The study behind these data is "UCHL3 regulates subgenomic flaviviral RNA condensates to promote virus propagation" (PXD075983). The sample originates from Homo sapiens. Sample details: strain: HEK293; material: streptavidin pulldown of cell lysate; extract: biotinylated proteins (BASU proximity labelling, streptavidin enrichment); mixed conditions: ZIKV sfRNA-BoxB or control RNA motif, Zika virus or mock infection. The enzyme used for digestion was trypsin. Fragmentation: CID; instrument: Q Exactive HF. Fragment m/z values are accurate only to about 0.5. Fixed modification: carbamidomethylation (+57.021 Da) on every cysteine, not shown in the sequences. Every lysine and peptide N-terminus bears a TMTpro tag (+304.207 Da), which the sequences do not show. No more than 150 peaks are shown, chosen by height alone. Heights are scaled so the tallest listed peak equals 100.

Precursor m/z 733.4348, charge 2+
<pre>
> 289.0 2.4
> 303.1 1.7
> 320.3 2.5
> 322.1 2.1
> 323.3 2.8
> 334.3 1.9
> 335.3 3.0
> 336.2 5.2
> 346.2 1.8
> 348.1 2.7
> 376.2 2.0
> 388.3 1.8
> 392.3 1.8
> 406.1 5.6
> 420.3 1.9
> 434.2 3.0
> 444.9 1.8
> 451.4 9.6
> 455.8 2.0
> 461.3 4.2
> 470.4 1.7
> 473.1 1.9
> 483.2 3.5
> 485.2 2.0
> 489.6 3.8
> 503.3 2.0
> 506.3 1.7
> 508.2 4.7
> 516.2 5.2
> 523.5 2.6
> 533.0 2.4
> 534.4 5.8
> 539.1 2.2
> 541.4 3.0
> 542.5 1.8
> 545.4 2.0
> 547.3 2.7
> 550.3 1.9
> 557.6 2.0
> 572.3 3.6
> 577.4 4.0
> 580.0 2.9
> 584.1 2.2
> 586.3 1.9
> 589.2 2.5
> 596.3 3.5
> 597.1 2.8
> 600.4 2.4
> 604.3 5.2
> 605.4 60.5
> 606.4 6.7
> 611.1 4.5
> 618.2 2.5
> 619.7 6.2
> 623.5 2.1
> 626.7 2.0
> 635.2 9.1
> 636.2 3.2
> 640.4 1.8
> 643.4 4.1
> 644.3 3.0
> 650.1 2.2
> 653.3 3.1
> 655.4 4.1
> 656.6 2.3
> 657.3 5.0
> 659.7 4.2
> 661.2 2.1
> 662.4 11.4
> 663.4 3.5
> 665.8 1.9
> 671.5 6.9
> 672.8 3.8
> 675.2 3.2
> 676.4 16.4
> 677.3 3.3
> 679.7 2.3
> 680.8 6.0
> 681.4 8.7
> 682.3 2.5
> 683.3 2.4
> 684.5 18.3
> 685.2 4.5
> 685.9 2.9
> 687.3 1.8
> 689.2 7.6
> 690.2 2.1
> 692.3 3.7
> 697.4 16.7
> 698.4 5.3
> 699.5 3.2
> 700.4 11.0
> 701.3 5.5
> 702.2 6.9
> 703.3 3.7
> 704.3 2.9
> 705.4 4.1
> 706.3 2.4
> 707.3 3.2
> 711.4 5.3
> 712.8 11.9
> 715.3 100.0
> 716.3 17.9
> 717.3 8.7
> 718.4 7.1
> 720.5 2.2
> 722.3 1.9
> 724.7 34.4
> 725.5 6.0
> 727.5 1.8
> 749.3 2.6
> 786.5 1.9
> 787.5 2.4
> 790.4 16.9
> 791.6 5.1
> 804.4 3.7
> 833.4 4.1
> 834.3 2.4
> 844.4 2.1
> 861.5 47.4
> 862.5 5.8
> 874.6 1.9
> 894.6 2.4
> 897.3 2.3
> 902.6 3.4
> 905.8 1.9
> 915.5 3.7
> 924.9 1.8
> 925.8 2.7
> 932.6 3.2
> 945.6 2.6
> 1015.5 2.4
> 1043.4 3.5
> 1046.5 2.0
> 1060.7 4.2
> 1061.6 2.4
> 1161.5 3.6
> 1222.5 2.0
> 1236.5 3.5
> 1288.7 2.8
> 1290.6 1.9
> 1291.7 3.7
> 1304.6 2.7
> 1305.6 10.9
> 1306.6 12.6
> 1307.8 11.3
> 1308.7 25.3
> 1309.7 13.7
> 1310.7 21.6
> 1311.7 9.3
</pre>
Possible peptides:
1. TQQQAPGK (secure)
Modifications: only the fixed ones | Theoretical neutral mass: 1464.8546 Da | Mass error: +0.3 ppm | Backbone bonds with an ion: 6 of 7 | Taxon: Homo sapiens | Termini: one end was not made by the enzyme | Order not fixed by the main ion series: P6-G7
Assignments: 451.4 is y1+, 534.4 is b2+, 605.4 is y3+, 606.4 is y3+ isotope, 662.4 is b3+, 663.4 is b3+ isotope, 676.4 is y4+, 677.3 is y4+ isotope, 724.7 is precursor-H2O++, 790.4 is b4+, 804.4 is y5+, 861.5 is b5+, 862.5 is b5+ isotope, 915.5 is y6-NH3+, 932.6 is y6+, 1015.5 is b7+, 1060.7 is y7+, 1061.6 is y7+ isotope